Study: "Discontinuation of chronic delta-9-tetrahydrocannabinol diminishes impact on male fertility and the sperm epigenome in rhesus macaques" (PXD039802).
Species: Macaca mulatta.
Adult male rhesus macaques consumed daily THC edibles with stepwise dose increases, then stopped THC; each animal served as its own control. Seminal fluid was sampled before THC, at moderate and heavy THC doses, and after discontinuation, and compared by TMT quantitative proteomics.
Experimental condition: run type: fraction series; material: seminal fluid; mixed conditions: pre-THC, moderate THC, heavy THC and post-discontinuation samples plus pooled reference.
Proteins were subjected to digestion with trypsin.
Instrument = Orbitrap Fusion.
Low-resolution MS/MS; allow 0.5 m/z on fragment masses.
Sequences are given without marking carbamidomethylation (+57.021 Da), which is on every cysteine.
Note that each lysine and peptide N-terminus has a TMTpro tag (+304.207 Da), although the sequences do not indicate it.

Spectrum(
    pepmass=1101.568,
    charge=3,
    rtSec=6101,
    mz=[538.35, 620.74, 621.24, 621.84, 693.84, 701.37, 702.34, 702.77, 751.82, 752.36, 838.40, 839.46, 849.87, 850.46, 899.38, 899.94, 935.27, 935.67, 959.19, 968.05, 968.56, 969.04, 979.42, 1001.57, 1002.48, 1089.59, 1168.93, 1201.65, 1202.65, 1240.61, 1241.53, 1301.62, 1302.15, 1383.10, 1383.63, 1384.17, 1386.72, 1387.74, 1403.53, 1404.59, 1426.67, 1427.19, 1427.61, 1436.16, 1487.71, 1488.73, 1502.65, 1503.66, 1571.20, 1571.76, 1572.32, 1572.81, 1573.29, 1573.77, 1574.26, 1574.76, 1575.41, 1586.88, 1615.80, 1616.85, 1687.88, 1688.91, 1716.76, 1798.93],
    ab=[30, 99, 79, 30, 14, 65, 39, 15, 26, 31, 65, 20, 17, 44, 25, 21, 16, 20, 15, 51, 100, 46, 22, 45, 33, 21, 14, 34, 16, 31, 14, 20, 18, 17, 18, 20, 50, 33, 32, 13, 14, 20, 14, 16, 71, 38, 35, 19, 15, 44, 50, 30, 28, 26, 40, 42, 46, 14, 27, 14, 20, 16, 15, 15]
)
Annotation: 538.35 [y2], 701.37 [y3], 838.40 [y4], 1001.57 [y5], 1201.65 [y7], 1386.72 [y9], 693.84 [y9++], 1487.71 [y10], 1586.88 [y11], 1687.88 [y12], 1436.16 [y22++], 850.46 [b5], 979.42 [b6], 1240.61 [b8], 1403.53 [b9], 1502.65 [b10], 751.82 [b10++], 1615.80 [b11], 1716.76 [b12], 959.19 [b14++], 1301.62 [b20++], 849.87 [b12-H2O++], 899.38 [b13-H2O++], 1383.10 [b21++ or y21-H2O++], 1426.67 [b22++ or y22-H2O++], 839.46 [y4 isotope], 1002.48 [y5 isotope], 1202.65 [y7 isotope], 1241.53 [b8 isotope], 1387.74 [y9 isotope], 1404.59 [b9 isotope], 1488.73 [y10 isotope], 1503.66 [b10 isotope], 1616.85 [b11 isotope], 1688.91 [y12 isotope]
Peptide: QSCAVENFYVLTVTGQSLYHYSK
Chance of being right: 0.99
Molecular formula: C137[13C]14H230N32[15N]4O44S | Share of listed intensity explained: 49% | Order taken from the database: S2-V5, N7-F8, G15-Q16, S17-L18, S22-K23